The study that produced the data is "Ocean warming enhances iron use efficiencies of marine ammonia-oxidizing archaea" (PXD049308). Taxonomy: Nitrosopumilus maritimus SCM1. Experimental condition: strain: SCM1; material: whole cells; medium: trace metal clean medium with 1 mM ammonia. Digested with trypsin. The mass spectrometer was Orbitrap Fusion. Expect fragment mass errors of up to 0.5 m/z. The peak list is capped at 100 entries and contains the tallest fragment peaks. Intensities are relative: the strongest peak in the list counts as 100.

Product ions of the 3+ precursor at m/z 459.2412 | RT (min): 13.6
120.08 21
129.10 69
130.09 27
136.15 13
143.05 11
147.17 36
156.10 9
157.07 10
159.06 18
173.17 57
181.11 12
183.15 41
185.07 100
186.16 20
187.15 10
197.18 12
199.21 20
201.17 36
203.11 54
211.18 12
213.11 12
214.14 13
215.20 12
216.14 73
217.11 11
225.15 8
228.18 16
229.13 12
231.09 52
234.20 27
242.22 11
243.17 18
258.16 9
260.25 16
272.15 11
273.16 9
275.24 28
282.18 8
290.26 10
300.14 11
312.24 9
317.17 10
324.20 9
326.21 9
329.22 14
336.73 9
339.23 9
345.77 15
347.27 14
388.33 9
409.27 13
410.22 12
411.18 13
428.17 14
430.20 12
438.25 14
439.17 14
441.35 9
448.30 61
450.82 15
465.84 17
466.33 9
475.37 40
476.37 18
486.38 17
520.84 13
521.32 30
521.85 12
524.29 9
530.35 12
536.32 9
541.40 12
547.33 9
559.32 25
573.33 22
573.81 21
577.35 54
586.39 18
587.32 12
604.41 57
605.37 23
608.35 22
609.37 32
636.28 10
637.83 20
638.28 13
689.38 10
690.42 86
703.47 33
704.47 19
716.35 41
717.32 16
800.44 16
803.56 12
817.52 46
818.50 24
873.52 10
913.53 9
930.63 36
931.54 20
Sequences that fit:
#1 DDSQLNVESLKK (almost certain)
Calculated mass: 1374.6991 Da
Mass error: +2.0 ppm
Matched intensity: 31%
Taxon: Nitrosopumilus maritimus
Order not shown by the fragments: S3-Q4
Identified fragments:
129.10	y1-H2O
147.17	y1
203.11	a2
213.11	b2-H2O
231.09	b2
275.24	y2
300.14	b3-H2O
388.33	y3
409.27	y7++
428.17	b4-H2O
465.84	y8++
475.37	y4
559.32	b5
573.33	y10++
586.39	y5-H2O
604.41	y5
605.37	y5 isotope
703.47	y6
704.47	y6 isotope
817.52	y7
818.50	y7 isotope
930.63	y8
931.54	y8 isotope